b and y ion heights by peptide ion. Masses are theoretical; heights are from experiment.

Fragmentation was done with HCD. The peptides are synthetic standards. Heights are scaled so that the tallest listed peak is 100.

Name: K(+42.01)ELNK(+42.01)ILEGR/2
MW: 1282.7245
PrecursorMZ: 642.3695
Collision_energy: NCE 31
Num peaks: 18
175.1190 5 y1+
232.1404 29 y2+
300.1554 60 b2+
361.1830 29 y3+
379.2320 1 y6++
413.2395 20 b3+
436.2534 2 y7++
474.2671 50 y4+
492.7955 3 y8++
527.2824 13 b4+
587.3511 43 y5+
697.3879 18 b5+
757.4567 31 y6+
810.4720 5 b6+
871.4996 60 y7+
923.5560 2 b7+
984.5837 100 y8+
1113.6262 29 y9+

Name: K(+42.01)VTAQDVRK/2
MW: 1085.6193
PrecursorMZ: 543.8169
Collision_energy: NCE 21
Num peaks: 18
147.1128 9 y1+
270.1812 53 b2+
303.2139 9 y2+
371.2289 17 b3+
402.2823 33 y3+
409.2299 12 y7++
442.2660 7 b4+
458.7642 3 y8++
470.7642 9 b8++
517.3093 10 y4+
570.3246 4 b5+
645.3679 15 y5+
685.3515 20 b6+
716.4050 18 y6+
784.4199 1 b7+
817.4526 100 y7+
916.5211 6 y8+
940.5211 6 b8+

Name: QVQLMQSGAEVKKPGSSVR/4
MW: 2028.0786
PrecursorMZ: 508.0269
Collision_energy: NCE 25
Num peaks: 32
175.1190 1 y1+
228.1343 12 b2+
301.6665 10 y6++
319.8662 1 y9+++
356.1928 5 b3+
365.7140 4 y7++
386.5594 5 y11+++
405.5666 12 y12+++
429.7614 3 y8++
434.5772 24 y13+++
448.2514 2 y4+
469.2769 12 b4+
477.2634 32 y14+++
479.2956 12 y9++
505.2729 3 y5+
508.9449 3 b14+++
520.9436 69 y15+++
543.8170 16 y10++
558.6383 41 y16+++
579.3355 14 y11++
600.3174 7 b5+
601.3245 21 y17+++
602.3256 25 y6+
607.8462 39 y12++
634.3473 11 y18+++
651.3622 100 y13++
715.3915 44 y14++
728.3760 2 b6+
730.4206 5 y7+
780.9117 13 y15++
837.4538 6 y16++
858.5156 2 y8+

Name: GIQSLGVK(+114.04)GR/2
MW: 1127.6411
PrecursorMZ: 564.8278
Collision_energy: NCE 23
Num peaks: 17
171.1128 8 b2+
175.1190 2 y1+
232.1404 13 y2+
299.1714 19 b3+
386.2034 10 b4+
474.2783 19 y3+
479.7751 37 y8++
499.2875 11 b5+
536.3171 3 y9++
556.3090 17 b6+
573.3467 11 y4+
630.3682 100 y5+
655.3774 7 b7+
743.4523 18 y6+
830.4843 46 y7+
897.5153 7 b8+
958.5428 11 y8+

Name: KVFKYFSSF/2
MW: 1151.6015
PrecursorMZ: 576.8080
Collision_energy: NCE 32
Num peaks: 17
166.0863 100 y1+
228.1707 18 b2+
253.1183 76 y2+
340.1503 14 y3+
375.2391 22 b3+
450.7525 2 b7++
487.2187 8 y4+
494.2686 8 b8++
503.3340 10 b4+
650.2820 14 y5+
666.3973 10 b5+
778.3770 30 y6+
813.4658 14 b6+
900.4978 20 b7+
925.4454 100 y7+
987.5298 16 b8+
1024.5138 34 y8+